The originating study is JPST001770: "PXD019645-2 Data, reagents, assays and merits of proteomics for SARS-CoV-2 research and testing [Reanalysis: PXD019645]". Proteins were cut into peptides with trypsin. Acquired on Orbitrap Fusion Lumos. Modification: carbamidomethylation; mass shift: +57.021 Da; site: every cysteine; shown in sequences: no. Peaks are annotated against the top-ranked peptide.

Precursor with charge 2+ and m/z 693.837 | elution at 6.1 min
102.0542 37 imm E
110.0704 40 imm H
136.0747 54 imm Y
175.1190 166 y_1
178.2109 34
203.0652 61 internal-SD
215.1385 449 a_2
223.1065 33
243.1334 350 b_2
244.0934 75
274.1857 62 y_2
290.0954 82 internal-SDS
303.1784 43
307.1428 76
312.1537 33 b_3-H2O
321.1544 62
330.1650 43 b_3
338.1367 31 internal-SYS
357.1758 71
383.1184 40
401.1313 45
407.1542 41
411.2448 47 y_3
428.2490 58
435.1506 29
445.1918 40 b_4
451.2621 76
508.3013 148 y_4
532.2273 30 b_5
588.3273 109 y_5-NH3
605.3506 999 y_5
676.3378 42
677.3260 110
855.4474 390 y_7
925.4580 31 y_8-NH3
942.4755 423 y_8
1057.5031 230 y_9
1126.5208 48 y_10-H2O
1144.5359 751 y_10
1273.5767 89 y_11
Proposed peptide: LESDSYSPPHVR
Match confidence: confident, 99%
Close rivals: none in contention
PTMs: none
Monoisotopic mass: 1385.6575 Da
Bonds covered: 10 of 11
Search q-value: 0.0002
Residues whose order the peaks leave open: Y6-S7